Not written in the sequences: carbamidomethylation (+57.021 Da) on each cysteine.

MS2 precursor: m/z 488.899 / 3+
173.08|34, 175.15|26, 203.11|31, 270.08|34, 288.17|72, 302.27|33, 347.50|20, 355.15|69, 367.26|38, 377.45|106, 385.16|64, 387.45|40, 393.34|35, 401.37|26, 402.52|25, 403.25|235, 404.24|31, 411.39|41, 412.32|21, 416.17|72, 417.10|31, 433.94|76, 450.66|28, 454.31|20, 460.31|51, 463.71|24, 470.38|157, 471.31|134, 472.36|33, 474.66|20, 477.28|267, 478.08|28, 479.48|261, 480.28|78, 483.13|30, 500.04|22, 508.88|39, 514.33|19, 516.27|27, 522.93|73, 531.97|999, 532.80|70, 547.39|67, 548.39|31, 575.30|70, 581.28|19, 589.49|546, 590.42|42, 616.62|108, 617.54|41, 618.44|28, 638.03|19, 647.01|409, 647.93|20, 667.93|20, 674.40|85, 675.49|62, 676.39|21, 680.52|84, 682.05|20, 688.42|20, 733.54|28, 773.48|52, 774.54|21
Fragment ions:
- y1, 175.15
- y5, 616.62
- y6^2, 377.45
- y10^2, 589.49
- y11^2, 647.01
- b2, 173.08
- b3, 288.17
- y3 or b4, 403.25
- y9^2 or b10^2, 531.97
- y5 13C, 617.54
Putative peptide: DGDDPVIHNVNNR
Est. probability: 0.99
Modified residues: none
Chemical formula: C59H93N21O23
Matched intensity: 48%
Cleavages seen: 5 of 12
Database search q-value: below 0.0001
Order not fixed by the main ion series: D1-G2, D4-I7, N9-N12

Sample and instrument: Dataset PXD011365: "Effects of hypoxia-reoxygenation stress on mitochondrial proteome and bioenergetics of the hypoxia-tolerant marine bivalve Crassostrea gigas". The sample is from Magallana gigas. The sample: material: gill mitochondria; extract: phosphoprotein-enriched mitochondrial proteins. Protease used: trypsin. Expect fragment mass errors of up to 0.5 m/z.